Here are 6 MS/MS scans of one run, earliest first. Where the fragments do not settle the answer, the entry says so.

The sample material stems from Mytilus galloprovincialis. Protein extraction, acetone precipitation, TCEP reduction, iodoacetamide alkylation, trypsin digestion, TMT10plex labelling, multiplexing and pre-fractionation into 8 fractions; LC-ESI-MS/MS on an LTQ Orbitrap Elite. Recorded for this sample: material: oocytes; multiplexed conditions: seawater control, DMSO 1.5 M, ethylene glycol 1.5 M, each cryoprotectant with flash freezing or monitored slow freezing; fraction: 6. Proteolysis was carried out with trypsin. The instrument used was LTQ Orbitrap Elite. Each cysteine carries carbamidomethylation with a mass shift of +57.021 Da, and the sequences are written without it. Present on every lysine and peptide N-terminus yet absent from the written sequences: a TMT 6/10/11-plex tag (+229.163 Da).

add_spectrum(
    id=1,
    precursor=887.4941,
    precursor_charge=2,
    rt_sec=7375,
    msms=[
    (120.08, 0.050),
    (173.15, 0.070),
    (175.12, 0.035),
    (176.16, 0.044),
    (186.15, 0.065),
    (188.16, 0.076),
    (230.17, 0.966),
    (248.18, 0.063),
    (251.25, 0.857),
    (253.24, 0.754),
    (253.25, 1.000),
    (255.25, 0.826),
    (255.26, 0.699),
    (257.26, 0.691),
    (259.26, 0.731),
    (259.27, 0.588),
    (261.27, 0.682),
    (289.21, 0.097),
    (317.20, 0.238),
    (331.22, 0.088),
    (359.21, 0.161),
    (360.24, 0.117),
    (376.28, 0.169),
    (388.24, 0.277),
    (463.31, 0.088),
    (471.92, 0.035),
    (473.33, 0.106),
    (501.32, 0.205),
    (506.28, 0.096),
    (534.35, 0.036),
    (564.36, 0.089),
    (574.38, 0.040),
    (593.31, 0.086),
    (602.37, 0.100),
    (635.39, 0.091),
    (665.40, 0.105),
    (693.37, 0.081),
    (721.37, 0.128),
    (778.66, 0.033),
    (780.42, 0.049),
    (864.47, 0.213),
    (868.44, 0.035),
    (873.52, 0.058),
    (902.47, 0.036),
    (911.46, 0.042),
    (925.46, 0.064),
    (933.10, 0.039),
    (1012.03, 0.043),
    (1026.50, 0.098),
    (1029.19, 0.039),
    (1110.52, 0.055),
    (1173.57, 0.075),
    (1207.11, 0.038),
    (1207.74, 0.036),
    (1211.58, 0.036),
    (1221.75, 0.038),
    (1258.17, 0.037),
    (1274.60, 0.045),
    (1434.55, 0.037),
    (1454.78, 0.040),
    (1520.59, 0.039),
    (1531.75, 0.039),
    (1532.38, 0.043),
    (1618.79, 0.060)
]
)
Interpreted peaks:
230.17 → cleaved tag
376.28 → y1
359.21 → b1
721.37 → b4
1026.50 → b7
506.28 → b2
635.39 → y4
331.22 → a1
593.31 → b3
925.46 → b6
120.08 → imm F
534.35 → y3
868.44 → b5
Leading candidate: EFSQFGTITSAK, probability 90%
Modified residues: only the fixed ones | Bonds covered: 10 of 11 | Stretches of unproven order: S10-A11
Likely also present: SALTFDMDTTSK/2 at m/z 887.97, with b2 388.24, y2 463.31, b3 501.32, y3 564.36, b4 602.37, y4 665.40, b6 864.47, y6 911.46, y8 1173.57, b9 1211.58

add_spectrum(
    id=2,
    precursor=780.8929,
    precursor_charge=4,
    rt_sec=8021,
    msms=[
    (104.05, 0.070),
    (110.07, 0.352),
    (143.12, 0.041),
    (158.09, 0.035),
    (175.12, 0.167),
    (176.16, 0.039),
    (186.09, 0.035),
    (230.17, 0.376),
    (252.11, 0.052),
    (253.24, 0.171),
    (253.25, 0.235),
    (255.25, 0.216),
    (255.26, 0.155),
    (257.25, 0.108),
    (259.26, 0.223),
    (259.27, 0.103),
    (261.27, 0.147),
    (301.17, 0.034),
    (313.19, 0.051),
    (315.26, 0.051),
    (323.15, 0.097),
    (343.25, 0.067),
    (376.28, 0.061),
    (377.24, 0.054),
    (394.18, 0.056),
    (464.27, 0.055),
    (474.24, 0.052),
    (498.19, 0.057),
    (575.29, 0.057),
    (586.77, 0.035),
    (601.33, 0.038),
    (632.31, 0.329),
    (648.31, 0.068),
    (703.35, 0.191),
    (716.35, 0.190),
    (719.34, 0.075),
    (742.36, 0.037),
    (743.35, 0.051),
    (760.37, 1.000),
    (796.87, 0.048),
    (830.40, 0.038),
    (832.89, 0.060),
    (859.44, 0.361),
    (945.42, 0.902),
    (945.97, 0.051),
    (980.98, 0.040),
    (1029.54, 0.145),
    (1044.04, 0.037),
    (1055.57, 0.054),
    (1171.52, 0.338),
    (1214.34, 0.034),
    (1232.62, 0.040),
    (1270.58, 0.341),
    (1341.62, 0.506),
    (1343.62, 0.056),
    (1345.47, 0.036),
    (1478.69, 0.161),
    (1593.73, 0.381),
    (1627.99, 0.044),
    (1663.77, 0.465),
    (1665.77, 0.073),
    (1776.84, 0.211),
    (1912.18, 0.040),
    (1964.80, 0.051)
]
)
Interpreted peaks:
760.37 → y8
945.42 → b6
1341.62 → b10
1663.77 → b13
230.17 → cleaved tag
859.44 → y9
110.07 → imm H
1270.58 → b9
1171.52 → b8
632.31 → y6
1776.84 → b14
703.35 → y7
716.35 → b4
175.12 → y1
1478.69 → b11
1029.54 → y11
323.15 → int. AHN
104.05 → imm M
648.31 → int. PEVAHN
575.29 → y5
394.18 → int. AHNA
464.27 → b2
377.24 → b1
474.24 → y4
252.11 → int. HN
743.35 → y8-17
796.87 → b12(2+)
980.98 → b16(2+)
601.33 → b3
830.40 → b5
742.36 → y8-18
186.09 → int. NA
158.09 → y1-17
301.17 → b3(2+)
Leading candidate: FSHDNDPEVAHNAILAMGLVGAGTNNAR, probability 99%
Modified residues: only the fixed ones | Bonds covered: 22 of 27 | Stretches of unproven order: P7-E8, L15-A16, G18-L19, N25-A27

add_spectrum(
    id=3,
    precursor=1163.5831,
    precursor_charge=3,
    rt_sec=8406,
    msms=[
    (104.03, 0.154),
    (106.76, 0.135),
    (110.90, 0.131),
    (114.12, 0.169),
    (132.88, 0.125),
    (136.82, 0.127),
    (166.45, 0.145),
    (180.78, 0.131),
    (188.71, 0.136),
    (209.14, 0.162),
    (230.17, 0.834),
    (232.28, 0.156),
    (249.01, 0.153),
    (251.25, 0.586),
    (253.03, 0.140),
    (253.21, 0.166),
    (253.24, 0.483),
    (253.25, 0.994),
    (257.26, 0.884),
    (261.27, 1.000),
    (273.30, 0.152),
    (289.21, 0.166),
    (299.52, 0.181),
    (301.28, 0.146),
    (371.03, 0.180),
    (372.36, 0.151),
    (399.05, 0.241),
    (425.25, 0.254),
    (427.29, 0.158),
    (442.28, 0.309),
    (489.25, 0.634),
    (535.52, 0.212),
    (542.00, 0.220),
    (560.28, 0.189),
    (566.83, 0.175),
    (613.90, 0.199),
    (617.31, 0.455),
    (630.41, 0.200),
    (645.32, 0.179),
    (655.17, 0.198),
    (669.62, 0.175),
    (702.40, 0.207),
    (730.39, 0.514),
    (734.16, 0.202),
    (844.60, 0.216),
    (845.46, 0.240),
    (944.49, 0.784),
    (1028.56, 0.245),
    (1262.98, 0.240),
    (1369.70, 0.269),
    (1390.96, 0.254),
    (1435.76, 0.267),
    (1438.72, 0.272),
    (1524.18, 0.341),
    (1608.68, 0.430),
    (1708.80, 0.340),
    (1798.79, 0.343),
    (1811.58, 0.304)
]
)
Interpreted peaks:
230.17 → cleaved tag
944.49 → b8
489.25 → b3
730.39 → b6
617.31 → b5
442.28 → y4
425.25 → y4-17
702.40 → a6
560.28 → b4
289.21 → a1
Leading candidate: SGDAGIVDM[+15.9949]TPSKPMCVESFQTYAPLGR, probability 30% or SGDAGIVDMTPSKPM[+15.9949]CVESFQTYAPLGR, probability 30%

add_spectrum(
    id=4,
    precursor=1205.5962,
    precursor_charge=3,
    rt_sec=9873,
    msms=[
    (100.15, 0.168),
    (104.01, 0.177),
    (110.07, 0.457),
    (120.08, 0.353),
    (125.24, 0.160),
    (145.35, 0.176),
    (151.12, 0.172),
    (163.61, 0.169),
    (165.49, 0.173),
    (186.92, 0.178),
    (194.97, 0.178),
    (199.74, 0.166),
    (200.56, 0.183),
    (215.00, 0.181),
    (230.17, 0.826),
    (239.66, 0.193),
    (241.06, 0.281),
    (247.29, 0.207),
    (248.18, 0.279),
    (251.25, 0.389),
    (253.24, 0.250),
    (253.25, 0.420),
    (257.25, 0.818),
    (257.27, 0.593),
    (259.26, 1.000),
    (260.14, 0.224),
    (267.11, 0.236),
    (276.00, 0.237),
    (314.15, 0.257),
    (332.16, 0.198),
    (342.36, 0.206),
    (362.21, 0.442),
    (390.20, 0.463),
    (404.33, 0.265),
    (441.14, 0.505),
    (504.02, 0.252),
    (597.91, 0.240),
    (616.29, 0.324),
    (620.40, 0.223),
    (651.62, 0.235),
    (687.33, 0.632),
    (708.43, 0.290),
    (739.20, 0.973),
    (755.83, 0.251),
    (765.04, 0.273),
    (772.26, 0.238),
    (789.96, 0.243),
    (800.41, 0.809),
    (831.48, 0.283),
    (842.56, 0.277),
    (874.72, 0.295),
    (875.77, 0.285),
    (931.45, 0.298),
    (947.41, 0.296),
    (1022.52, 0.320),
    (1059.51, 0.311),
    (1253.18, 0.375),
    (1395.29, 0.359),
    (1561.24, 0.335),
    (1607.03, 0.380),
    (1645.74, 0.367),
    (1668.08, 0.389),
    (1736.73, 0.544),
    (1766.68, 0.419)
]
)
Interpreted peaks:
230.17 → cleaved tag
800.41 → b5
687.33 → b4
390.20 → b1
110.07 → imm H
362.21 → a1
120.08 → imm F
616.29 → b3
1059.51 → b7
931.45 → b6
620.40 → y3
Leading candidate: CPEALMQPSFLGMETAGIHETTYNSIMK, probability 90%
Modified residues: only the fixed ones | Bonds covered: 7 of 27 | Stretches of unproven order: P2-E3, P8-S25, I26-K28

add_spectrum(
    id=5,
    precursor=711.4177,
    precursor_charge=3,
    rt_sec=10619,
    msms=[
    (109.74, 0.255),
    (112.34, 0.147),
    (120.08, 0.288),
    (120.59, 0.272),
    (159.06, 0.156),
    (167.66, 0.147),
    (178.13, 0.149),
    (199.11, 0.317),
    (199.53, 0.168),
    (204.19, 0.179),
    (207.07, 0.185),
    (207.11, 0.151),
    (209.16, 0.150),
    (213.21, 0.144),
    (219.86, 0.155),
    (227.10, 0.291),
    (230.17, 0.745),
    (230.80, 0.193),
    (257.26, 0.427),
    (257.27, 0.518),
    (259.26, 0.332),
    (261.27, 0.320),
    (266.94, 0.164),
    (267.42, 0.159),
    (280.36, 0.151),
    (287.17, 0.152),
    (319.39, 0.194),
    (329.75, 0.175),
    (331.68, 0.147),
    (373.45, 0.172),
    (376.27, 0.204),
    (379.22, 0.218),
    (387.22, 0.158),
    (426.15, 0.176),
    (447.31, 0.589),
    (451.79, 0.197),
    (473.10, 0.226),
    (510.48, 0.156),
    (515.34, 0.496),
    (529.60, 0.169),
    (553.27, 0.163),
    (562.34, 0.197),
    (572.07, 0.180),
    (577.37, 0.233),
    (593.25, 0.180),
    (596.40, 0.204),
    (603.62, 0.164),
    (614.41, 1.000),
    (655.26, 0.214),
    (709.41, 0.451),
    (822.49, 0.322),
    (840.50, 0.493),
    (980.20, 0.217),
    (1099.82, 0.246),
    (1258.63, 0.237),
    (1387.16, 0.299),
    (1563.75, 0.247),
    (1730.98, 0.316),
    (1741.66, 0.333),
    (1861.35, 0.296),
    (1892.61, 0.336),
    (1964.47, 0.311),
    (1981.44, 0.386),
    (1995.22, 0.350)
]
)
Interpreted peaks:
614.41 → b4
230.17 → cleaved tag
447.31 → y2
515.34 → b3
840.50 → b6
709.41 → y4
822.49 → y5
120.08 → imm F
596.40 → b4-18
376.27 → y1
562.34 → y3
Leading candidate: ALTVPELTQQIFDAK, probability 99%
Modified residues: only the fixed ones | Bonds covered: 8 of 14 | Stretches of unproven order: A1-T3, P5-E6, L7-Q10

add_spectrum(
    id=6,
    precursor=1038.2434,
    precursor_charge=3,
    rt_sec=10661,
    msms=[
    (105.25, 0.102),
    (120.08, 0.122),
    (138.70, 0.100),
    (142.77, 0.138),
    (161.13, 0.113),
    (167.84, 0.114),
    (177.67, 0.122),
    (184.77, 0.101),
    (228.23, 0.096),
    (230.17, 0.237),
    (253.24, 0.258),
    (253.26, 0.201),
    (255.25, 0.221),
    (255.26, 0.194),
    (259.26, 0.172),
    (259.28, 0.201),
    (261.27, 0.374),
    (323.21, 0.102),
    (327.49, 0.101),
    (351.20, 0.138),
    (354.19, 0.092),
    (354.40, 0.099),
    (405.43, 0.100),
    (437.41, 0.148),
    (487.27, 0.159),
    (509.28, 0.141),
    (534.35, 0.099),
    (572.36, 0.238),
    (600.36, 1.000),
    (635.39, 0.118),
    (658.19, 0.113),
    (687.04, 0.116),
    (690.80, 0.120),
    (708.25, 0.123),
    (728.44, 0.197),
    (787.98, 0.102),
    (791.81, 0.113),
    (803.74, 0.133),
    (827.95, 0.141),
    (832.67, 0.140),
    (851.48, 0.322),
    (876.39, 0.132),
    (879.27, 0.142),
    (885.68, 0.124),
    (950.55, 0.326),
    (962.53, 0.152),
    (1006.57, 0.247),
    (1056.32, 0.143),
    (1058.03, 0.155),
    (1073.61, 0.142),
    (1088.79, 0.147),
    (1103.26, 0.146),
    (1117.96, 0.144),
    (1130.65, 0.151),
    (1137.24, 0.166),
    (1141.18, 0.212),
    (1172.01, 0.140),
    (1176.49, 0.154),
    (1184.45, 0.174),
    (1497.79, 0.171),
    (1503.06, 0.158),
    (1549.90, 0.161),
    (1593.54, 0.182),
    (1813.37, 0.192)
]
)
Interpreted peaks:
600.36 → b4
950.55 → b8
851.48 → b7
1006.57 → y8
572.36 → a4
230.17 → cleaved tag
487.27 → b3
351.20 → int. PPGV
120.08 → imm F
635.39 → y4
534.35 → y3
Leading candidate: EAGLPPGVINFVPADGPVFGNTVTASK, probability 90%
Modified residues: only the fixed ones | Bonds covered: 7 of 26 | Stretches of unproven order: E1-G3, P5-G7, I9-F19, G20-V23, A25-K27